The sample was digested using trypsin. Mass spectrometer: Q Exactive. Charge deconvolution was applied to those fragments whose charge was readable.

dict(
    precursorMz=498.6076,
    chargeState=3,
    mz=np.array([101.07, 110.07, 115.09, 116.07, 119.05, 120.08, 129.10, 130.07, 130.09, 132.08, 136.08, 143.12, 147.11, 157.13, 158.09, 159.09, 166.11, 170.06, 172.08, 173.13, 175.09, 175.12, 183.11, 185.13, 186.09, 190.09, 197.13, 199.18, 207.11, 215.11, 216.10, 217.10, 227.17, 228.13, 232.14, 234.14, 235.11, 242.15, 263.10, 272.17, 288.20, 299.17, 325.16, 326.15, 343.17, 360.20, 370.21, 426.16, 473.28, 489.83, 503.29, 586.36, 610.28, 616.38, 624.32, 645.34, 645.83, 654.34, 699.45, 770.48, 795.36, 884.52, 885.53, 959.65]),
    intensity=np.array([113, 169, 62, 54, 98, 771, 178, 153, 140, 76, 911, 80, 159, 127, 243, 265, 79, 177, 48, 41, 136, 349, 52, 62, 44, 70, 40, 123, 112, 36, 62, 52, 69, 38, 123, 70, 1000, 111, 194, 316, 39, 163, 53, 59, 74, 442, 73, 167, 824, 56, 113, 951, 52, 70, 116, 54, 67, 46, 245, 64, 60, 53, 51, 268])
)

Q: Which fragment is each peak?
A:
- 175.12: y1 +R
- 232.14: y2 +G
- 360.20: y3 +Q
- 473.28: y4 +I
- 586.36: y5 +L
- 699.45: y6 +L
- 770.48: y7 +A
- 884.52: y8 +N
- 263.10: b2 +DF
- 426.16: b3 +Y
- 610.28: b5 +AL
- 795.36: b7 +NA
- 158.09: y1-NH3
- 215.11: y2-NH3
- 343.17: y3-NH3
- 235.11: a2
- 157.13: internal AL-CO
- 185.13: internal AL
- 186.09: internal NA
- 199.18: internal LL-CO
- 227.17: internal LL
- 228.13: internal LN
- 242.15: internal IQ
- 299.17: internal ALN
- 370.21: internal ALNA
- 101.07: Q immonium
- 120.08: F immonium
- 136.08: Y immonium

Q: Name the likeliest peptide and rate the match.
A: DFYALNALLIQGR (prob. 99%)

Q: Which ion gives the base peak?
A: The signal at m/z 235.11 is annotated a2: the first 2 residues (DF), charge 1+, minus CO.